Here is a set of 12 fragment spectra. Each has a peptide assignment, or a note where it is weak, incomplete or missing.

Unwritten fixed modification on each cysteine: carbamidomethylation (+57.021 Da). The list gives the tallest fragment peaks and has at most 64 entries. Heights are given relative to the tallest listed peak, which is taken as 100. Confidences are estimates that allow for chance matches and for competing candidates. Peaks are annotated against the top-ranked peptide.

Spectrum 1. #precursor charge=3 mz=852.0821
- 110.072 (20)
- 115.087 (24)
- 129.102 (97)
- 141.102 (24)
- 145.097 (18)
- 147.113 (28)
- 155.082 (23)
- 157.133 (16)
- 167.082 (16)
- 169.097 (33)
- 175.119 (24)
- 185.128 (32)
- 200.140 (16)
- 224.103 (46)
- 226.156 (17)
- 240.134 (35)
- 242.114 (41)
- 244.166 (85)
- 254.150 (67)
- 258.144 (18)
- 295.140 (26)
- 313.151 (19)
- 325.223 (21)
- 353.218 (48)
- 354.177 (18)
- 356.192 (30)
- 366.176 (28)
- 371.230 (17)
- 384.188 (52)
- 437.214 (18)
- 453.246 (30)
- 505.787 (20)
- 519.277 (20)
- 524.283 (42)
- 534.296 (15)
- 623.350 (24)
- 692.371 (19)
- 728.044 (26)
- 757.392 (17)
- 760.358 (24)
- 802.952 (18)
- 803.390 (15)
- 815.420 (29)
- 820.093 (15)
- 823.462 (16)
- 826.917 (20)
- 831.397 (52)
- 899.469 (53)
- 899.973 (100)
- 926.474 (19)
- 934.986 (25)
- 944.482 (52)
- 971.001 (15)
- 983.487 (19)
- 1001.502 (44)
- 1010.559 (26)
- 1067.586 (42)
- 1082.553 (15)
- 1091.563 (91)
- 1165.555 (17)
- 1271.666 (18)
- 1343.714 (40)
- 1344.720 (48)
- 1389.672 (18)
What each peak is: nothing assigned
Interpretation: unidentified

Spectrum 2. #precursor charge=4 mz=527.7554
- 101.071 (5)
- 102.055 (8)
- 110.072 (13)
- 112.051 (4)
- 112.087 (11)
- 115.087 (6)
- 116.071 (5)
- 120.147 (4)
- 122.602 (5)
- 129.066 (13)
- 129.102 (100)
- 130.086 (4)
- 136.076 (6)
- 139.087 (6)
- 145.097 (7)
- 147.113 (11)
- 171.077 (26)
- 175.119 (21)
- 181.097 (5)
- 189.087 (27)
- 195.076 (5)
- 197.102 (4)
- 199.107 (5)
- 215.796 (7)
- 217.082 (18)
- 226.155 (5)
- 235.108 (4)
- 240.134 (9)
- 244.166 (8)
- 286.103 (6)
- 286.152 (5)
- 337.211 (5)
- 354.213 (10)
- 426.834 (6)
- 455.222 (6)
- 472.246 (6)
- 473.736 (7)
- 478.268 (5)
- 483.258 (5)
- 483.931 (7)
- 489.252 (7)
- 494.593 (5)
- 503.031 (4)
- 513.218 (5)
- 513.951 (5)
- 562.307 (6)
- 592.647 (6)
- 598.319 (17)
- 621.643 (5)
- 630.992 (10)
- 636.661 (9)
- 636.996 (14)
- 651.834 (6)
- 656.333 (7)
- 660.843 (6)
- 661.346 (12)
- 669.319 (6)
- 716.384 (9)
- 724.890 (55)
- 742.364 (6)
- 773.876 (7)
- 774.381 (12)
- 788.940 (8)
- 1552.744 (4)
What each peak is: nothing assigned
Interpretation: unidentified

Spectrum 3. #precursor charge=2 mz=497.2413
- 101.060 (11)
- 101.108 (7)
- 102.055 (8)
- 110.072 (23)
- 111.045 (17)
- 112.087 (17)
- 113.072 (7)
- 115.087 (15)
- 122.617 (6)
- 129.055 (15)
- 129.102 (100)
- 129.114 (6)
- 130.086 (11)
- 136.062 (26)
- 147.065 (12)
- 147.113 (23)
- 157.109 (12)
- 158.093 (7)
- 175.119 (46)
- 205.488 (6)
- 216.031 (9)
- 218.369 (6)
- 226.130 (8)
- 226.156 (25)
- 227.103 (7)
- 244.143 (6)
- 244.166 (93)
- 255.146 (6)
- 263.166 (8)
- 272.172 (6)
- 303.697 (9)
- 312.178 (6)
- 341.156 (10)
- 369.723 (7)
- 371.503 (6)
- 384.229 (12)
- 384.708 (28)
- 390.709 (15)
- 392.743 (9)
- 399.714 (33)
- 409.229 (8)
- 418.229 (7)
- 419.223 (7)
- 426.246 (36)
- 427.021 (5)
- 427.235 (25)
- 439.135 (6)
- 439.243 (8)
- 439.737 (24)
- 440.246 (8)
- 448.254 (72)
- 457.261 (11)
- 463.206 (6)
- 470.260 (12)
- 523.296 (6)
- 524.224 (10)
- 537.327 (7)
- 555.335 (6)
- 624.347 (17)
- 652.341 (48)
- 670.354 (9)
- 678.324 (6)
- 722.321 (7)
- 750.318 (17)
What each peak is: nothing assigned
Interpretation: unknown

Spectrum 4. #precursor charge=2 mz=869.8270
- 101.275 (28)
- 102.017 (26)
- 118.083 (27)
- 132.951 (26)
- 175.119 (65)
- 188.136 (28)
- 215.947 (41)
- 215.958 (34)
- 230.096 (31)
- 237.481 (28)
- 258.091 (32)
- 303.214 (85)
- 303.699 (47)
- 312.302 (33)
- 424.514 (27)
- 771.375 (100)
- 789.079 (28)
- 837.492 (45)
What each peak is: nothing assigned
Interpretation: unknown

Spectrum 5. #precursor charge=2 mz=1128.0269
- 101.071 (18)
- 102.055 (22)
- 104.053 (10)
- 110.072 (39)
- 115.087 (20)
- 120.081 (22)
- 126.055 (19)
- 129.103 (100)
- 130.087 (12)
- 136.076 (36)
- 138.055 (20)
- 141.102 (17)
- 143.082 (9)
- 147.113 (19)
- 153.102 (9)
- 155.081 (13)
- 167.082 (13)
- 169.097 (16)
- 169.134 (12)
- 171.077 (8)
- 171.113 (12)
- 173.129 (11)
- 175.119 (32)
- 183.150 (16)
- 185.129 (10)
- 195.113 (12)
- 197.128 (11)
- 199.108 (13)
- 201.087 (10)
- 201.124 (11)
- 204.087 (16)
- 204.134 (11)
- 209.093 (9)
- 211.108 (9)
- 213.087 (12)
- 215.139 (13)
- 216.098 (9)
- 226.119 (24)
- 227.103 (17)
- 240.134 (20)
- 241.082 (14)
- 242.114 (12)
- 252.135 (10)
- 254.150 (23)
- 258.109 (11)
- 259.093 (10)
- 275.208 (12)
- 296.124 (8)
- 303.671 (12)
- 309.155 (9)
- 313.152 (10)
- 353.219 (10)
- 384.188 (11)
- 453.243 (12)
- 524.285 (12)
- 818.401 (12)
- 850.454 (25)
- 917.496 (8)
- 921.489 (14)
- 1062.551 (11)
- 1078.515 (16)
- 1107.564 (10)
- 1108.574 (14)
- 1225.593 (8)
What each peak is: nothing assigned
Interpretation: unassigned

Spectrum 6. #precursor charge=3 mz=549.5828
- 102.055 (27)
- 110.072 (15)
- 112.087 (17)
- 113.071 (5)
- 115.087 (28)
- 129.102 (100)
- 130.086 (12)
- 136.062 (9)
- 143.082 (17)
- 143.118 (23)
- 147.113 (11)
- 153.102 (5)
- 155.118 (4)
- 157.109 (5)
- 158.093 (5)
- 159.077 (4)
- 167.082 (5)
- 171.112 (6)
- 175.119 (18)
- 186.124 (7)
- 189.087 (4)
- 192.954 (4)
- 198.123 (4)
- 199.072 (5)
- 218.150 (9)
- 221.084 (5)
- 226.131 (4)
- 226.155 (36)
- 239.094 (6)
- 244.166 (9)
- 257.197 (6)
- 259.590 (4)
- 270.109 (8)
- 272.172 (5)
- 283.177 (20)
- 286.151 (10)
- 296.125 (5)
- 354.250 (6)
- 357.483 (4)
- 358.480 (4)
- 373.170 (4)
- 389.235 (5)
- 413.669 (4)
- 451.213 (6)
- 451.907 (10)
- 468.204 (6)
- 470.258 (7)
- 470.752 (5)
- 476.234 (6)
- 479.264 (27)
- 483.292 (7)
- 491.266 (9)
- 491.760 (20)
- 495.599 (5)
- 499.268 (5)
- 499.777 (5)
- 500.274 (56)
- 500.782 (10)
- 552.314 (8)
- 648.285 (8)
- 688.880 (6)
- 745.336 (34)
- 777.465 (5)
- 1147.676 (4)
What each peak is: nothing assigned
Interpretation: unidentified

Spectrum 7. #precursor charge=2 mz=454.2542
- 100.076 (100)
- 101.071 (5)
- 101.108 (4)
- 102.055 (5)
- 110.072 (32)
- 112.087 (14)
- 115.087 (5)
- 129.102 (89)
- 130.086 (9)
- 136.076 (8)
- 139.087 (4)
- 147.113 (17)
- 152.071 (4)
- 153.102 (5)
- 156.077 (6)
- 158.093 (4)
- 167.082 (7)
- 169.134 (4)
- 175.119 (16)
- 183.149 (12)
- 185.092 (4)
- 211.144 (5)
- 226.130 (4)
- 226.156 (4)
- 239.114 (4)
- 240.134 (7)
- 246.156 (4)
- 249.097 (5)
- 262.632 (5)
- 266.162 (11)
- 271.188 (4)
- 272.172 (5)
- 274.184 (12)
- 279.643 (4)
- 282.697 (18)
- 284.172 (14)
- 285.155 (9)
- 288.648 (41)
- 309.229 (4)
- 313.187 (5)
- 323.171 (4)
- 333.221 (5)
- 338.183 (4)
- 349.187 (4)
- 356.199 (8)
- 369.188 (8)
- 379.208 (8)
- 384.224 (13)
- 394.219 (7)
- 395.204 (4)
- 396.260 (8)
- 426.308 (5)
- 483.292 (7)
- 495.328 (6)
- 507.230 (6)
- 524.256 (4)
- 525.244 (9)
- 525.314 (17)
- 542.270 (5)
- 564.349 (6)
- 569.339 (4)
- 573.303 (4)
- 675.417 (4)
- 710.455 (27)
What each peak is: nothing assigned
Interpretation: unassigned

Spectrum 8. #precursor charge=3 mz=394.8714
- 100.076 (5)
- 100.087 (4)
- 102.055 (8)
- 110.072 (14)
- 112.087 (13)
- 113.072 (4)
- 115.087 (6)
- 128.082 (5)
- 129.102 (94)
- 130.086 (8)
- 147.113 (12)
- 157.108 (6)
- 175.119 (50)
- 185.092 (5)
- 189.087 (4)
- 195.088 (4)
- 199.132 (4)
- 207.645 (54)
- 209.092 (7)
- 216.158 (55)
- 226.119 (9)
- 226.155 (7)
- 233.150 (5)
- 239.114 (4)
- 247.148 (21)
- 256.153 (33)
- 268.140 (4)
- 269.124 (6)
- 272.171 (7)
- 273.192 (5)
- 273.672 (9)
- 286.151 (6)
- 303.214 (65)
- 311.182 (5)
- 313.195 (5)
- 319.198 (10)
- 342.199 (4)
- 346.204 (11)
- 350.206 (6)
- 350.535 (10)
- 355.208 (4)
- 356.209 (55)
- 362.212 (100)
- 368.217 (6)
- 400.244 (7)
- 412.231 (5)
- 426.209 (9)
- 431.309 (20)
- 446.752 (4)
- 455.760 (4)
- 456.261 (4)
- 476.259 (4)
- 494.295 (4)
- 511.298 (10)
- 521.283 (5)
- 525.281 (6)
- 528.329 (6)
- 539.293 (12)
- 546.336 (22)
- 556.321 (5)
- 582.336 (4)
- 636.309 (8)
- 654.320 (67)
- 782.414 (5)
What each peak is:
y1 +R: 175.119
y2 +K: 303.214
y3 +K: 431.309
y3++: 216.158
y4 +D: 546.336
y4++: 273.672
b2 +ER: 286.151
y1-H2O: 157.108
y3-NH3++: 207.645
y4-H2O: 528.329
y7-H3PO4++: 400.244
b2-H2O: 268.140
b2-NH3: 269.124
b4-H3PO4: 426.209
b5-H3PO4: 539.293
b6-H3PO4: 654.320
b7-H3PO4: 782.414
b8-H3PO4++: 455.760
a1: 102.055
p-H3PO4+++: 362.212
immonium R-NH3: 112.087
b8-H3PO4++ iso1: 456.261
Interpretation: ERAS[+79.9663]LDKKR, firm

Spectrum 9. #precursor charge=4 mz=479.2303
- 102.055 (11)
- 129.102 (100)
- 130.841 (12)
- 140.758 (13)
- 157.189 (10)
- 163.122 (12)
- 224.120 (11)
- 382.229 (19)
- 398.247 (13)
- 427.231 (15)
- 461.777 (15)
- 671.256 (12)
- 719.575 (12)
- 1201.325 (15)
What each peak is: nothing assigned
Interpretation: none found

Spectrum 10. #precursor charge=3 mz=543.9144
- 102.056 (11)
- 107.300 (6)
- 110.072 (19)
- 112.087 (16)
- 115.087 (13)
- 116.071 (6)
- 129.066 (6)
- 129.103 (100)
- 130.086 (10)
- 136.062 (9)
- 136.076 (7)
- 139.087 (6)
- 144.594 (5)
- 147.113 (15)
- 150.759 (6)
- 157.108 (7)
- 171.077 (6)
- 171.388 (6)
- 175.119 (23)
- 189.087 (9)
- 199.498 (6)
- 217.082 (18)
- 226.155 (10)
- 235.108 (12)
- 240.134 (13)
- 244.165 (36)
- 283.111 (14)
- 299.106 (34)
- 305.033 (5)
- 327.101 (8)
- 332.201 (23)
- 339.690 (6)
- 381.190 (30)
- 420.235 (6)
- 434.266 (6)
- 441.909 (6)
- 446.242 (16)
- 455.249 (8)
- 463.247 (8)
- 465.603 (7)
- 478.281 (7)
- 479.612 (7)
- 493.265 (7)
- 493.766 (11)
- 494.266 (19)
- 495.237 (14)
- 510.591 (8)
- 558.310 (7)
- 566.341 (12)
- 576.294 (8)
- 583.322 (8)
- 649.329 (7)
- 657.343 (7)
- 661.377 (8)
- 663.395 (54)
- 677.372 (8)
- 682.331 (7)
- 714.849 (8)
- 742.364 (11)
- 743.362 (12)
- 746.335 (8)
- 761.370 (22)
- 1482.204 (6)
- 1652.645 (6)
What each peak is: nothing assigned
Interpretation: unknown

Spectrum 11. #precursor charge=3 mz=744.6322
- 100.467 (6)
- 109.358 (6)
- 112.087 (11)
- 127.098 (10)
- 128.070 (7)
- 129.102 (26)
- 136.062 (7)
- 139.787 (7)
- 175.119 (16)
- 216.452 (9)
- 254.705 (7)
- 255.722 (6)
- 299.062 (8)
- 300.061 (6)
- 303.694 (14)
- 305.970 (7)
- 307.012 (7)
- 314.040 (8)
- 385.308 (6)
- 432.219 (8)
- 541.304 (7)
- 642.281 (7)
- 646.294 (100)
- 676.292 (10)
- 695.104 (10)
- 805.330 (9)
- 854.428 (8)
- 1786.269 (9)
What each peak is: nothing assigned
Interpretation: none found

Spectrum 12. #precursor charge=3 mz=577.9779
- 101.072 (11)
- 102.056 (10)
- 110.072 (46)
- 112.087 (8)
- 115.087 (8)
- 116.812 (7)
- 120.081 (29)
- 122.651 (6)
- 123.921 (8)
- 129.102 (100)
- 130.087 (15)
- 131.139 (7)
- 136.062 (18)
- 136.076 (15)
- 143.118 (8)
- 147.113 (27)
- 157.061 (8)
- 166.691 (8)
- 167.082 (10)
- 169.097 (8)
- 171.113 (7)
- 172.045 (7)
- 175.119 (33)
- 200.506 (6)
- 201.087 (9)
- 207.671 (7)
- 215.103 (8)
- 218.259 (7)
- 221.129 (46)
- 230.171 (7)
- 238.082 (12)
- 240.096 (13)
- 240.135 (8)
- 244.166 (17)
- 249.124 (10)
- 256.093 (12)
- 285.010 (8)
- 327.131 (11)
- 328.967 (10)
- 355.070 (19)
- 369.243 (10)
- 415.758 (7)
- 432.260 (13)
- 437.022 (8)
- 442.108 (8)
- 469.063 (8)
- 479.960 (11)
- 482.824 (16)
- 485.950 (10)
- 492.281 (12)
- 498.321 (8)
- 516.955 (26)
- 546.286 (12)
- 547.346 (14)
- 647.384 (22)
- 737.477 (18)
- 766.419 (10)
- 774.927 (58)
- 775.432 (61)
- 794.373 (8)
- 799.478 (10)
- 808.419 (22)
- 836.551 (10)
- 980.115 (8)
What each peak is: nothing assigned
Interpretation: no confident match

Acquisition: The sample comes from Homo sapiens. Instrument | Q Exactive HF.